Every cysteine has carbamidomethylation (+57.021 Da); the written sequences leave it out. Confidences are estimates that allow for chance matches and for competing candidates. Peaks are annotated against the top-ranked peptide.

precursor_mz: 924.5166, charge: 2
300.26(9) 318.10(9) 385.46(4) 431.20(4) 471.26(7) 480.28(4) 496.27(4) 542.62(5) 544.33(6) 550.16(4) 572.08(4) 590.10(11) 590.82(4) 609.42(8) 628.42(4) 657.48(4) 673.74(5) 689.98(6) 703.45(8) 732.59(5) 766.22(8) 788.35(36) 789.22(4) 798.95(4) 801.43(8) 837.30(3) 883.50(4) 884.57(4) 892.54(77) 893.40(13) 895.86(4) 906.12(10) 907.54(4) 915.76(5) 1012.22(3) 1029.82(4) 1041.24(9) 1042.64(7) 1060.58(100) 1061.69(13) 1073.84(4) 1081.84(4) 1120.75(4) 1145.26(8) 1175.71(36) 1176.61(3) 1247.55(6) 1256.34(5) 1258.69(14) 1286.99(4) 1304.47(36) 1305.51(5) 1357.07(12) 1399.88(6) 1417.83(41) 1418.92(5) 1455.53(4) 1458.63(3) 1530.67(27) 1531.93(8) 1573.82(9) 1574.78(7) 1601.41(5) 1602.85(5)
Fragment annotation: 590.10 [y5+]; 703.45 [y6+ +L]; 1060.58 [y9+ +PFI]; 1175.71 [y10+ +D]; 1304.47 [y11+ +E]; 1417.83 [y12+ +L]; 1530.67 [y13+ +I]; 766.22 [y13++]; 801.43 [y14++ +A]; 318.10 [b3+ +M(+15.99)VA]; 431.20 [b4+ +I]; 544.33 [b5+ +L]; 788.35 [b7+ +ED]; 1258.69 [b11+]; 1458.63 [b13+ +VT]; 1573.82 [b14+ +D]; 1042.64 [y9-H2O+]; 1399.88 [y12-H2O+]; 300.26 [b3-H2O+]; 789.22 [b7+ M+1]; 1061.69 [y9+ M+1]; 1176.61 [y10+ M+1]; 1305.51 [y11+ M+1]; 1418.92 [y12+ M+1]; 1574.78 [b14+ M+1]
Possible sequences: {"M(+15.99)VAILEDPFILVTDKK": "confident"}
Formula: C85H142N18O25S; Monoisotopic mass: 1847.0114 Da; Explained intensity: 60%; Bonds covered: 10 of 15; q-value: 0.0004; Organism: Anaerotignum neopropionicum; Observed mass: 1847.019 Da; Residues the ladder does not order: M1-V2, P8-I10, V12-T13

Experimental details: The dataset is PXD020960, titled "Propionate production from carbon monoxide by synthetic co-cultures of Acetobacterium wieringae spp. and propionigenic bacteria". Organisms in this study: Acetobacterium wieringae and Anaerotignum neopropionicum DSM 3847. Sample conditions: strain: Acetobacterium wieringae strain JM + Anaerotignum neopropionicum DSM 3847; material: cell pellet; treatment: carbon monoxide with 20 mM acetate; medium: basal medium with 1 mM formate, 0.1 g/L yeast extract, 20 mM acetate, CO/N2/CO2 (50:30:20) headspace; time: day 15; extract: SDS lysate, in-gel trypsin digest; fraction: gel slice 2. Cleavage enzyme: trypsin. These are CID spectra acquired on LTQ Orbitrap. The fragment scans are low resolution (about ±0.5 m/z).